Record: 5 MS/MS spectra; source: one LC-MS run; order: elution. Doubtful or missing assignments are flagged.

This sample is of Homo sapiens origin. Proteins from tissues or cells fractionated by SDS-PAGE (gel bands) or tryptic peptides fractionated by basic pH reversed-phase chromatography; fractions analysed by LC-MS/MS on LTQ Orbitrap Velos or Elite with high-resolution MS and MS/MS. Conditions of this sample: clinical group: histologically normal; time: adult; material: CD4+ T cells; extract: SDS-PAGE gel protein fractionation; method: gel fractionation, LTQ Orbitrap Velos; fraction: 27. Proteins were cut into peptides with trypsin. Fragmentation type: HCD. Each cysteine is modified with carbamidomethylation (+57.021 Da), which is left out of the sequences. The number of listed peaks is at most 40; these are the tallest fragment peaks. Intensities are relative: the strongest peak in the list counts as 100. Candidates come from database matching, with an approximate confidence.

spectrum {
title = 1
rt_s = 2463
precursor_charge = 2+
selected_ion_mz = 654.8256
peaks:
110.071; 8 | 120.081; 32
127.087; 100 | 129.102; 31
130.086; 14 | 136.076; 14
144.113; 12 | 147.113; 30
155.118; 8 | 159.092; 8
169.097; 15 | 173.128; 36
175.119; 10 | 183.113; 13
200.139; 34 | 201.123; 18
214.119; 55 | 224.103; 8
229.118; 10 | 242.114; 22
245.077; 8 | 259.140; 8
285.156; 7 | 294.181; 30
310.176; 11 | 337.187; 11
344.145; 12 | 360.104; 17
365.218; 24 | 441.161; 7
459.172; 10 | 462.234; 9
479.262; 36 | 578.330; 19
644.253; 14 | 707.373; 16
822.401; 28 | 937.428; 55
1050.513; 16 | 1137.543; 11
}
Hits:
1) [+43.0058]-KSLDDEVNAFK 98%
Theoretical neutral mass: 1307.6357 Da | Measured neutral mass: 1307.637 Da
Fragment matches: 147.113 (y1), 294.181 (y2), 365.218 (y3), 479.262 (y4), 578.330 (y5), 707.373 (y6), 822.401 (y7), 937.428 (y8), 1050.513 (y9), 1137.543 (y10), 259.140 (b2), 129.102 (y1-H2O), 130.086 (y1-NH3), 462.234 (y4-NH3), 242.114 (b2-NH3), 144.113 (a1), 173.128 (int. SL-CO), 183.113 (int. SL-H2O), 201.123 (int. SL), 214.119 (int. VN), 229.118 (int. LD), 245.077 (int. DE), 285.156 (int. VNA), 344.145 (int. LDD), 360.104 (int. DDE), 459.172 (int. DDEV), 120.081 (F immonium)

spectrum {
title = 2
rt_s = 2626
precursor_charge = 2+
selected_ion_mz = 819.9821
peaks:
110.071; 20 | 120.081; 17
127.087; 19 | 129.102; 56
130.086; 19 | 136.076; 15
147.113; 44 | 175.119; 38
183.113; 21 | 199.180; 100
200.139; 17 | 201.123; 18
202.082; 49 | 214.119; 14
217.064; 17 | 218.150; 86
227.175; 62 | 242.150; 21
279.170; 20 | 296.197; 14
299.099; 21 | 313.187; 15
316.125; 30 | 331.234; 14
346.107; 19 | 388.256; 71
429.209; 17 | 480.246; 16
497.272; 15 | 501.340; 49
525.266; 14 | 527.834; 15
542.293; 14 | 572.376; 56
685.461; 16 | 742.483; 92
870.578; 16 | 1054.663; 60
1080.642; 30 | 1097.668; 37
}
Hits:
1) [+43.0058]-ILSNNPSKGLALGIAK 55%
2) ILSNNPSK[+43.0058]GLALGIAK 45%
The doubt is over which residue is modified.
Measured neutral mass: 1637.950 Da
Fragment matches, assuming the first: 147.113 (y1), 218.150 (y2), 331.234 (y3), 388.256 (y4), 501.340 (y5), 572.376 (y6), 685.461 (y7), 742.483 (y8), 870.578 (y9), 1054.663 (y11), 527.834 (y11^2), 130.086 (y1-NH3), 200.139 (y2-H2O), 201.123 (y2-NH3), 129.102 (a1), 202.082 (int. SN), 242.150 (int. GLA), 313.187 (int. PSK), 316.125 (int. SNN), 429.209 (int. LSNN)

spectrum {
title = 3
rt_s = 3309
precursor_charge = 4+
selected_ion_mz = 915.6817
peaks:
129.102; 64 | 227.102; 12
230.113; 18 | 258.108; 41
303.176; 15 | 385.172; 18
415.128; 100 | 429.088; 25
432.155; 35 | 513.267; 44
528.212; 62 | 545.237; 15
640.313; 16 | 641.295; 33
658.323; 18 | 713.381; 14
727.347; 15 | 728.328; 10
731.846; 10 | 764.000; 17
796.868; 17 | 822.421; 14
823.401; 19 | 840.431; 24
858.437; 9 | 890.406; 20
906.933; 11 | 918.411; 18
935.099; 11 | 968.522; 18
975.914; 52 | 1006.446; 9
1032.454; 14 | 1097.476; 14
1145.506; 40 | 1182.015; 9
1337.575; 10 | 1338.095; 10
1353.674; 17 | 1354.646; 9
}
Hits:
1) [+43.0058]-QEMLLSLKPSEAPELDEDEGFGDWSQRPEQR 90%
Theoretical neutral mass: 3658.6846 Da | Measured neutral mass: 3658.698 Da
Fragment matches: 303.176 (y2), 731.846 (y12^2), 918.411 (y15^2), 975.914 (y16^2), 1032.454 (y17^2), 1145.506 (y19^2), 764.000 (y19^3), 1337.575 (y23^2), 432.155 (b3), 545.237 (b4), 658.323 (b5), 858.437 (b7), 415.128 (b3-NH3), 528.212 (b4-NH3), 640.313 (b5-H2O), 641.295 (b5-NH3), 727.347 (b6-H2O), 728.328 (b6-NH3), 840.431 (b7-H2O), 968.522 (b8-H2O), 1353.674 (b12-NH3), 227.102 (int. PE), 230.113 (int. EQ-CO), 258.108 (int. EQ), 385.172 (int. PSEA)

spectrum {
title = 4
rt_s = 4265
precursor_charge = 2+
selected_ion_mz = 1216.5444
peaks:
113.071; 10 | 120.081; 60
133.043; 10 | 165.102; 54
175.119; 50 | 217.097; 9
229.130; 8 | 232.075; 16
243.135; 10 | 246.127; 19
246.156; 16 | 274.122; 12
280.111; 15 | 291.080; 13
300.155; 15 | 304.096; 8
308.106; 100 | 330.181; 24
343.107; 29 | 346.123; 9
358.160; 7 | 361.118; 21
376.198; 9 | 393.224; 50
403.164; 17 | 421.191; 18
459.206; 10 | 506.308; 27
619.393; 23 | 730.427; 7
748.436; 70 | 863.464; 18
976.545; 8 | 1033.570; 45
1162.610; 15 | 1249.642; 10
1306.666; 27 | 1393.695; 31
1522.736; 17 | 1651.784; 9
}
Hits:
1) [+43.0058]-FCLEGMEESGSEGLDELIFAR 99%
Theoretical neutral mass: 2431.0672 Da | Measured neutral mass: 2431.074 Da
Fragment matches: 175.119 (y1), 246.156 (y2), 393.224 (y3), 506.308 (y4), 619.393 (y5), 748.436 (y6), 863.464 (y7), 976.545 (y8), 1033.570 (y9), 1162.610 (y10), 1249.642 (y11), 1306.666 (y12), 1393.695 (y13), 1522.736 (y14), 1651.784 (y15), 229.130 (y2-NH3), 376.198 (y3-NH3), 730.427 (y6-H2O), 243.135 (int. LE), 246.127 (int. CL-CO), 274.122 (int. CL), 300.155 (int. LEG), 346.123 (int. EES), 358.160 (int. LDE), 403.164 (int. CLE), 120.081 (F immonium), 133.043 (C(cam) immonium)

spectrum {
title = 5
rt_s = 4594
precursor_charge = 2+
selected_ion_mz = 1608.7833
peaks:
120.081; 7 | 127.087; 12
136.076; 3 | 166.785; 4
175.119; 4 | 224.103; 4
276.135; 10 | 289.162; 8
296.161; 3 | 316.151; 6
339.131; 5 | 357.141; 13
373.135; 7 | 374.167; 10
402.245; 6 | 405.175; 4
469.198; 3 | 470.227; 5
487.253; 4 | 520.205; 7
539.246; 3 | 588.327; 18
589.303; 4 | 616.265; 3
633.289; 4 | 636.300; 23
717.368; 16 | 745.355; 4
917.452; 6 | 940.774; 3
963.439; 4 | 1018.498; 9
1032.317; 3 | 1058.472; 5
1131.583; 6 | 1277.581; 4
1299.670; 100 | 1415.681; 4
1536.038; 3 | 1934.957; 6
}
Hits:
1) [+43.0058]-KSDLFQEDLYPPTAGPDPALTAEEWLGGR 90%
Theoretical neutral mass: 3215.5411 Da | Measured neutral mass: 3215.552 Da
Fragment matches: 175.119 (y1), 289.162 (y3), 402.245 (y4), 588.327 (y5), 717.368 (y6), 917.452 (y8), 1018.498 (y9), 1131.583 (y10), 1299.670 (y12), 1934.957 (y19), 374.167 (b3), 487.253 (b4), 357.141 (b3-NH3), 470.227 (b4-NH3), 745.355 (b6-NH3), 276.135 (int. FQ), 296.161 (int. PPT), 316.151 (int. SDL), 373.135 (int. QED), 405.175 (int. FQE), 520.205 (int. FQED), 539.246 (int. PTAGPD), 120.081 (F immonium), 136.076 (Y immonium)